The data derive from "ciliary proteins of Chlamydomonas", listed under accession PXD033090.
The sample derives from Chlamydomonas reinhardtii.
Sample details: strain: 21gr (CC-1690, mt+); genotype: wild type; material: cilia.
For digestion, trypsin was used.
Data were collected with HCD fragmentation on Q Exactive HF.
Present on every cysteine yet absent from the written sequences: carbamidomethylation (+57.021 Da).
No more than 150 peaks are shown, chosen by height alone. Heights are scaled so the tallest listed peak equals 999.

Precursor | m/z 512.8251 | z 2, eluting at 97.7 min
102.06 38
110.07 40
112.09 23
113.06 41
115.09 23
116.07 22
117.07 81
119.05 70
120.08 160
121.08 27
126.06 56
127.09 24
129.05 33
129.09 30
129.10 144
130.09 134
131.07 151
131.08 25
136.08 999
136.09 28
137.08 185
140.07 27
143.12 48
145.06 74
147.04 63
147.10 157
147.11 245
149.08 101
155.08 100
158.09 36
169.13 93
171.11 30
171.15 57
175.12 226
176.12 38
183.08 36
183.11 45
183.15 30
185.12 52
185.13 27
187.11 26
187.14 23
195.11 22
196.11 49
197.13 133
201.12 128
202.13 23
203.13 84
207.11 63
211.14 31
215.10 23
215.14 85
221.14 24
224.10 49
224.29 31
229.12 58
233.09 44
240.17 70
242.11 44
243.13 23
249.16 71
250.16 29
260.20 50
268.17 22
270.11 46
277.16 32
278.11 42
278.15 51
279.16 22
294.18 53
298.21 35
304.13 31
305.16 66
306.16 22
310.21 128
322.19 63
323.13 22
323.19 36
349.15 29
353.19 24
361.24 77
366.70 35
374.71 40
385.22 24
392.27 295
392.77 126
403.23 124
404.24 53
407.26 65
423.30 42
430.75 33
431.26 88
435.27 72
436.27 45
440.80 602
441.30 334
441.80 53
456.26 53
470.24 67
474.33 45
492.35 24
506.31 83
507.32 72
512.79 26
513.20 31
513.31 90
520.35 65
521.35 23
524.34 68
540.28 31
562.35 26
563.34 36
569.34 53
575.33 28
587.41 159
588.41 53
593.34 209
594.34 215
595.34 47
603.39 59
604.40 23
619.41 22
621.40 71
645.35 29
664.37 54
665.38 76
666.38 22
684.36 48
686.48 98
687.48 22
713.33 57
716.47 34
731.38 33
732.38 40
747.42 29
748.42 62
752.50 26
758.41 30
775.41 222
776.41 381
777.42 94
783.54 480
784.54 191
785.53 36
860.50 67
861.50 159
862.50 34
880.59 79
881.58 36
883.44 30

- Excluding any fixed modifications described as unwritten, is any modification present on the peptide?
  Nope.

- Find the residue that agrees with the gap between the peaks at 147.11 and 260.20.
  The peaks are 113.09 apart, matching leucine or isoleucine (L/I) with residue mass 113.08.

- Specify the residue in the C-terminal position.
  It is lysine (K).

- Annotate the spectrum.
  147.11 → y1 +K
260.20 → y2 +L
361.24 → y3 +T
474.33 → y4 +L
587.41 → y5 +L
686.48 → y6 +V
783.54 → y7 +P
392.27 → y7++
880.59 → y8 +P
440.80 → y8++
145.06 → b2 +GS
242.11 → b3 +P
129.10 → y1-H2O
130.09 → y1-NH3
224.10 → b3-H2O
117.07 → a2
294.18 → PPV internal
310.21 → PVL internal
407.26 → PPVL internal
423.30 → PVLL internal
520.35 → PPVLL internal
524.34 → PVLLT internal
621.40 → PPVLLT internal
392.77 → y7++ isotope
441.30 → y8++ isotope
441.80 → y8++ 2nd isotope
521.35 → PPVLL internal isotope
588.41 → y5 isotope
687.48 → y6 isotope
784.54 → y7 isotope
881.58 → y8 isotope

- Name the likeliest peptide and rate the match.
  GSPPVLLTLK - very strong